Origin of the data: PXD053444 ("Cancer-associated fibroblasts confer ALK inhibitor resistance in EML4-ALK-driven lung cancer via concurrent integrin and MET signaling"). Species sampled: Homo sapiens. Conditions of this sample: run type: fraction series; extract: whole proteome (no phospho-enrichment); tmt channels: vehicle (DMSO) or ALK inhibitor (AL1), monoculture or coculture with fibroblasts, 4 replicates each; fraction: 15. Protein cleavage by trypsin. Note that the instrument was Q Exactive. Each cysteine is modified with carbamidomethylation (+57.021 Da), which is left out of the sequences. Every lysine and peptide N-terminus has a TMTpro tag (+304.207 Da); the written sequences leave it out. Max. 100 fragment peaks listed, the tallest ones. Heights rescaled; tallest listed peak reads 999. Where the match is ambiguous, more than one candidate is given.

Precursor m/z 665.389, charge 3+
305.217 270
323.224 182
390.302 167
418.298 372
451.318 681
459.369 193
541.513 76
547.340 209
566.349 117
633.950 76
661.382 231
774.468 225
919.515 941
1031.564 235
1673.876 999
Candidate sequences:
1) IENLQEQLRDK, 0.99
Formula: C74[13C]14H150N20[15N]4O27 | Share of listed intensity explained: 45% | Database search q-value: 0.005 | Observed mass: 1993.145 Da | Residues the ladder does not order: Q5-E6, Q7-R9
Interpreted peaks:
390.302  a1
418.298  b1
451.318  y1
547.340  b2
566.349  y2
661.382  b3
774.468  b4
1031.564  b6